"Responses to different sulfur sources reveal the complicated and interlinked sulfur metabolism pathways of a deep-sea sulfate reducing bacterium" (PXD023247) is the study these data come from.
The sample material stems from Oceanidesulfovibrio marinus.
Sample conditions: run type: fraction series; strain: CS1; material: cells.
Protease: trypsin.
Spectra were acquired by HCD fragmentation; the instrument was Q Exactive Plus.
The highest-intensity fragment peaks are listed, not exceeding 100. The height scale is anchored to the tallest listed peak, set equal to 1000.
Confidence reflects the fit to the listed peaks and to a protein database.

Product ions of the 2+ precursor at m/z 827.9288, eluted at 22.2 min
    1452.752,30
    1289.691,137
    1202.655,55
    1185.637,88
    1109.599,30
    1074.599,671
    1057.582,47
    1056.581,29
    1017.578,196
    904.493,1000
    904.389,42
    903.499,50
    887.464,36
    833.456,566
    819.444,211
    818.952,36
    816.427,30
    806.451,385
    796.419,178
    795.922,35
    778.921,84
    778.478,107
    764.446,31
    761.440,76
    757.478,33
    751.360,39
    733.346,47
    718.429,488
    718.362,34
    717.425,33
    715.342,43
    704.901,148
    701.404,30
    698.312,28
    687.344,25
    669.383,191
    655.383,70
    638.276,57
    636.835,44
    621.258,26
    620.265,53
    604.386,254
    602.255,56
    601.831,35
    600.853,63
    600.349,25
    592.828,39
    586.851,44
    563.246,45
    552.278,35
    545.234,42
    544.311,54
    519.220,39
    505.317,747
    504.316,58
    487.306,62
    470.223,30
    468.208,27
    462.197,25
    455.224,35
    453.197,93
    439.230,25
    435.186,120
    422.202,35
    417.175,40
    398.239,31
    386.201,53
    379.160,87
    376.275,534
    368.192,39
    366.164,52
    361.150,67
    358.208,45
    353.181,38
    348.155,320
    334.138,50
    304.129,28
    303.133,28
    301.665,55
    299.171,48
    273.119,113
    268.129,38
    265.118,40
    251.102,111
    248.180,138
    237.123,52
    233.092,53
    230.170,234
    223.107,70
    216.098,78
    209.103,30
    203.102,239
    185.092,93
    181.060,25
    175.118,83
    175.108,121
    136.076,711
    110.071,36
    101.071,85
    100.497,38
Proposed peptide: TTYSQGLADNVEK(tmt), 99%
PTMs: a TMT 6/10/11-plex tag on K13 | Monoisotopic mass: 1653.8413 Da | Cleavages seen: 11 of 12 | From protein: Branched-chain amino acid ABC transporter substrate-binding protein (DQK91_04950, A0A6P1ZNW6) | Neutral mass: 1653.843 Da | Stretches of unproven order: none
Peak identities: y1 (376.275), y2 (505.317), y3 (604.386), y4 (718.429), y5 (833.456), y6 (904.493), y7 (1017.578), y8 (1074.599), y9 (1202.655), y9(2+) (601.831), y10 (1289.691), y11 (1452.752), b2 (203.102), b3 (366.164), b4 (453.197), b6 (638.276), b7 (751.360), y2-18 (487.306), y4-17 (701.404), y5-17 (816.427), y6-17 (887.464), y8-18 (1056.581), y9-17 (1185.637), y9-18(2+) (592.828), y10-17(2+) (636.835), y11-17(2+) (718.362), b2-18 (185.092), b3-18 (348.155), b4-18 (435.186), b5-18 (563.246), b6-18 (620.265), b7-18 (733.346), a2 (175.108), int SQ (216.098), int YS-28 (223.107), int YS-18 (233.092), int TY-28 (237.123), int YS (251.102), int TY (265.118), int SQG (273.119), int QGL (299.171), int YSQ-18 (361.150), int YSQ (379.160), int SQGL (386.201), Q immonium (101.071), Y immonium (136.076), whole tag (230.170)